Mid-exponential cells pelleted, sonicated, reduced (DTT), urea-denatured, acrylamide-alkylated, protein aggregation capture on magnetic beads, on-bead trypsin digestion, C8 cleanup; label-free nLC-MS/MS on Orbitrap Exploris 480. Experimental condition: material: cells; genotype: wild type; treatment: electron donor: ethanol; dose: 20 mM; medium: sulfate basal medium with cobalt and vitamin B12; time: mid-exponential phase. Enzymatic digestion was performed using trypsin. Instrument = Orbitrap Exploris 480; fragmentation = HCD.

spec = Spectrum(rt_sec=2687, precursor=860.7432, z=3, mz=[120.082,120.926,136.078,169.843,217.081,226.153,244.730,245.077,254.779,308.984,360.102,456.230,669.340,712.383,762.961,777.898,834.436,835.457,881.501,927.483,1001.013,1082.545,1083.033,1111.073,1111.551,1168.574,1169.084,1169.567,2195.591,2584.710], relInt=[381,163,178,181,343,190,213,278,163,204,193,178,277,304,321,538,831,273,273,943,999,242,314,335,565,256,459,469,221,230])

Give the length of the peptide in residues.
A total of 22 residues.

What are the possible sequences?
DEDGYFWIMGRVDDVINVSGHR
How sure: 0.99

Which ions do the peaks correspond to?
m/z 1001.013: y17^2+
m/z 927.483: y16^2+
m/z 834.436: y15^2+
m/z 1111.551: y10
m/z 777.898: y14^2+
m/z 1169.084: y20^2+ isotope
m/z 120.082: imm. F
m/z 217.081: a2
m/z 1111.073: y19^2+
m/z 712.383: y13^2+
m/z 245.077: b2
m/z 669.340: y6
m/z 881.501: y8
m/z 1168.574: y20^2+
m/z 1082.545: y18^2+
m/z 360.102: b3
m/z 136.078: imm. Y
m/z 456.230: y4

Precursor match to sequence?
Calculated m/z 860.7361 implies an error of +8.3 ppm.

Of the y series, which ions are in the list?
y4, y6, y8, y10, y13, y14, y15, y16, y17, y18, y19 and y20.

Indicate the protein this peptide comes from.
Acetyl-coenzyme A synthetase (acsA, A0A1M4TJ81, Desulfofundulus australicus), residues 508 to 529 (shared; other genes: 2).